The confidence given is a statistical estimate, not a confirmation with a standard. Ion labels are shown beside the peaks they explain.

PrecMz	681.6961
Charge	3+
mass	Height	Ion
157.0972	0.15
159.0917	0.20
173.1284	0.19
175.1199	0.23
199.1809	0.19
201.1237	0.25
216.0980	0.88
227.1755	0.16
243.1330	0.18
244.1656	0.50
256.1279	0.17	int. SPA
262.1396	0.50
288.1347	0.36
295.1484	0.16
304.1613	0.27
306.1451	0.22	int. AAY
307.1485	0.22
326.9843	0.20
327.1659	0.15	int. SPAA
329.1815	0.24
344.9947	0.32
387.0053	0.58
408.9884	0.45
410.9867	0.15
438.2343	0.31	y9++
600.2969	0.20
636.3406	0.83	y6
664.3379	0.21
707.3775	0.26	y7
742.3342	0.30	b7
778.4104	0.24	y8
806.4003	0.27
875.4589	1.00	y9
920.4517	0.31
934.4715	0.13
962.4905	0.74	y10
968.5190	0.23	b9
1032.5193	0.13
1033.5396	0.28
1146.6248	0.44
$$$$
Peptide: AALEQNDILISPAAPSAAYK, probability 0.90
Chemical formula: C91H147N23O30; Monoisotopic mass: 2042.0684 Da; Mass error: -1.0 ppm; Bonds covered: 7 of 19; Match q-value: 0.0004; Protein: Glutamyl-tRNA(Gln) amidotransferase subunit A, chloroplastic/mitochondrial (GATA, Q9LI77); Organism: Arabidopsis thaliana; Measured neutral mass: 2042.066 Da

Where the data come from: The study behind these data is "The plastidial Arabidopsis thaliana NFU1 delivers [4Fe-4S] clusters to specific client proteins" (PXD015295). The sample originates from Arabidopsis thaliana. Proteolysis: trypsin. Measurements were performed with Q Exactive as the instrument. Processing: isotope clusters collapsed and converted to charge 1; other peaks left as measured.